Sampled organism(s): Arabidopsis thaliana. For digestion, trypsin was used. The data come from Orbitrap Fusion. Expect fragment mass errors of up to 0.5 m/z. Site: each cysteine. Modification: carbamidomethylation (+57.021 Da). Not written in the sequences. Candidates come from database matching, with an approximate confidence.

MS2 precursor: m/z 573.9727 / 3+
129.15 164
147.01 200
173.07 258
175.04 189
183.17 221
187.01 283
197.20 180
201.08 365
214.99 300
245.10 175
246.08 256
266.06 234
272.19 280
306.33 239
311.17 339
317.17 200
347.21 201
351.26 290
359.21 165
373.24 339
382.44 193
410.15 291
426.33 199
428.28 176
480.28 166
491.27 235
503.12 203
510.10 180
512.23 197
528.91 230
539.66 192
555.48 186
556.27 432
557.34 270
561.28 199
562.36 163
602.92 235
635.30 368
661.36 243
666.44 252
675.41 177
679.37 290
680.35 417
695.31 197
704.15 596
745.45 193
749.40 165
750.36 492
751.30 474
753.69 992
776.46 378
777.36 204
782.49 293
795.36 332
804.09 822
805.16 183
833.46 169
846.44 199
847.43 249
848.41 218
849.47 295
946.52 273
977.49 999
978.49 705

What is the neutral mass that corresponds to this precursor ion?
Take the m/z, subtract 1.00728, multiply what remains by 3, and you get 1718.896 Da.

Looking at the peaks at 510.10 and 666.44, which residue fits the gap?
The distance between the peaks is 156.34, which fits the residue mass of arginine (R), 156.10.

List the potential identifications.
{"ITVSDNLPVDRHPEK": "99%"}

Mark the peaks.
y1-H2O at 129.15, y1 at 147.01, a2 or y3(2+) at 187.01, b2-H2O at 197.20, b2 at 214.99, y3 at 373.24, y4 at 510.10, y10(2+) at 602.92, y5 at 666.44, y12(2+) at 704.15, y13(2+) at 753.69, y14(2+) at 804.09, y8 at 977.49, y8+i at 978.49

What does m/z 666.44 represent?
You are looking at y5 at m/z 666.44, which corresponds to the last 5 residues (RHPEK), charge 1+.

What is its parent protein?
Coiled-coil domain-containing protein (AXX17_At1g16980, A0A178WLE6), residues 165 to 179 (other genes whose proteins hold it: 3).

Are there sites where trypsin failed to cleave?
Cleavage was missed after R11, for a total of 1.

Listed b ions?
b2.